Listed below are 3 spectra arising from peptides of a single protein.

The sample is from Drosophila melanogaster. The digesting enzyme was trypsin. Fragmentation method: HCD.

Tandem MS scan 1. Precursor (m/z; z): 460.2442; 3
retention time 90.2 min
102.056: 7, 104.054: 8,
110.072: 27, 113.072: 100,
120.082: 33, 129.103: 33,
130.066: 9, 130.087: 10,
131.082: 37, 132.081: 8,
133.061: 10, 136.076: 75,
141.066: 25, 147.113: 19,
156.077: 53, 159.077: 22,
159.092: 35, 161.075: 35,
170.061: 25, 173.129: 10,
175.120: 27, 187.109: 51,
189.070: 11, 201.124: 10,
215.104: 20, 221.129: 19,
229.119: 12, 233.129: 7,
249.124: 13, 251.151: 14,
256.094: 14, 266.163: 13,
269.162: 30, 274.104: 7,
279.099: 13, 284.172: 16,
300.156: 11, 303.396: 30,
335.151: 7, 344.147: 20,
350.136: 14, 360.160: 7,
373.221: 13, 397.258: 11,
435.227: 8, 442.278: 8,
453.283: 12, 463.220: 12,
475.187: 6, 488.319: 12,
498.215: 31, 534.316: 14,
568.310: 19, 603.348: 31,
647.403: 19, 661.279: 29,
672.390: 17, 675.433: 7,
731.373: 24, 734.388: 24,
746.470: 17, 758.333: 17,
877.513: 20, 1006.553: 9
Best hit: GTDVEMVLHLHK
Confidence in the match: 0.99
Explained peaks: {"102.056": "Imm-E", "104.054": "Imm-M", "110.072": "Imm-H", "129.103": "y1-H2O", "130.087": "y1-NH3", "131.082": "a2", "141.066": "b2-H2O", "147.113": "y1", "159.077": "b2", "256.094": "b3-H2O", "266.163": "y2-H2O", "274.104": "b3", "284.172": "y2", "344.147": "int DVE", "360.160": "int VEM", "397.258": "y3", "475.187": "int DVEM", "534.316": "y4", "647.403": "y5", "746.470": "y6", "877.513": "y7", "1006.553": "y8"}

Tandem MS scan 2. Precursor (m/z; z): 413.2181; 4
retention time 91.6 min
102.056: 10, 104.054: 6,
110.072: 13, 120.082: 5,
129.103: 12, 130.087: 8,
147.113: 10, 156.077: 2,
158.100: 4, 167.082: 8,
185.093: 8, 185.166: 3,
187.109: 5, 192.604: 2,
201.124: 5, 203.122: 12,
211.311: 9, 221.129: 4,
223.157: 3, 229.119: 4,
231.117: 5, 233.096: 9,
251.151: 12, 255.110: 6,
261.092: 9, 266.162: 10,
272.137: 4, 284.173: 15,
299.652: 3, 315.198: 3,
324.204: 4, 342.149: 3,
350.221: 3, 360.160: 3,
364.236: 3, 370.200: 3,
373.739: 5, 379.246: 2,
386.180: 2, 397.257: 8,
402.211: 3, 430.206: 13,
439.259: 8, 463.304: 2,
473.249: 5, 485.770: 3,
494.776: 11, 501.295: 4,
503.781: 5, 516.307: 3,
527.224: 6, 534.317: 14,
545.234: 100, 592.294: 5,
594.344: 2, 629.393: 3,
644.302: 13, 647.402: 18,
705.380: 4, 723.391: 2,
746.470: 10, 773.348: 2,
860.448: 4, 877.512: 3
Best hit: DRGTDVEMVLHLHK
Confidence in the match: 0.99
Explained peaks: {"102.056": "Imm-E", "104.054": "Imm-M", "110.072": "Imm-H", "129.103": "y1-H2O", "130.087": "y1-NH3", "147.113": "y1", "156.077": "b3-H2O 2+", "201.124": "int VE-CO", "203.122": "int MV-CO", "223.157": "int LH-CO", "229.119": "int VE", "231.117": "int MV", "233.096": "int EM-CO", "251.151": "int LH", "255.110": "b2-NH3", "261.092": "int EM", "266.162": "y2-H2O", "272.137": "b2", "284.173": "y2", "324.204": "y5 2+", "342.149": "int VEM-H2O", "350.221": "int VLH", "360.160": "int VEM", "364.236": "int LHL", "373.739": "y6 2+", "379.246": "y3-H2O", "397.257": "y3", "402.211": "a4", "430.206": "b4", "439.259": "y7 2+", "463.304": "int VLHL", "473.249": "int EMVL", "494.776": "y8-H2O 2+", "501.295": "int LHLH", "503.781": "y8 2+", "516.307": "y4-H2O", "527.224": "b5-H2O", "534.317": "y4", "545.234": "b5", "644.302": "b6", "647.402": "y5", "746.470": "y6", "773.348": "b7", "877.512": "y7"}

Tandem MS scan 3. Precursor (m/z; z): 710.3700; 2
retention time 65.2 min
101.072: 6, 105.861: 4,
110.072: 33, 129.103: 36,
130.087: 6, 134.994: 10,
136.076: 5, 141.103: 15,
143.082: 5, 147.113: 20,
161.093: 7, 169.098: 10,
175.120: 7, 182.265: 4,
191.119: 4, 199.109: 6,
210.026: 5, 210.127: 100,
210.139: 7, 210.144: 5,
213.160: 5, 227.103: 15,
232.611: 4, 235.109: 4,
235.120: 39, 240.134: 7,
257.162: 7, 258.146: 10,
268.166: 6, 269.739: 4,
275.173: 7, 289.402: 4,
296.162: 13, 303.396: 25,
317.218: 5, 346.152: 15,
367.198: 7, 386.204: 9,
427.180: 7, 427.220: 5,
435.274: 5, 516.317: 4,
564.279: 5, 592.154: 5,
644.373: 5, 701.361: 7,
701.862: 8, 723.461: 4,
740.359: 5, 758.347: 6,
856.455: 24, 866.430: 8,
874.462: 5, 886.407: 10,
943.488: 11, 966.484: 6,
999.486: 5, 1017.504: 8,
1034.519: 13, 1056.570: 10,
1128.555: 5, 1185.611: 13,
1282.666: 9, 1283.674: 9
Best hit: HPELSPDQLQQK
Confidence in the match: 0.99
Explained peaks: {"101.072": "Imm-Q", "110.072": "Imm-H", "129.103": "y1-H2O", "130.087": "y1-NH3", "147.113": "y1", "235.120": "b2", "257.162": "y2-H2O", "258.146": "y2-NH3", "275.173": "y2", "346.152": "b3-H2O", "386.204": "y3-NH3", "427.220": "int PELS", "516.317": "y4", "564.279": "b5", "644.373": "y5", "701.361": "p-H2O 2+", "701.862": "p-NH3 2+", "758.347": "b7-H2O", "856.455": "y7", "886.407": "b8-H2O", "943.488": "y8", "999.486": "b9-H2O", "1017.504": "b9", "1056.570": "y9", "1185.611": "y10", "1282.666": "y11", "1283.674": "y11 M+1"}

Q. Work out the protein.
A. NAD kinase 2, mitochondrial (Nadk2, A0A0B4KEG0).

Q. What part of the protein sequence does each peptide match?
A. HPELSPDQLQQK (44-55), DRGTDVEMVLHLHK (58-71), GTDVEMVLHLHK (60-71).

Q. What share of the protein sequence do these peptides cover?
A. The sequence coverage is 26 of 413 residues, equal to 6%.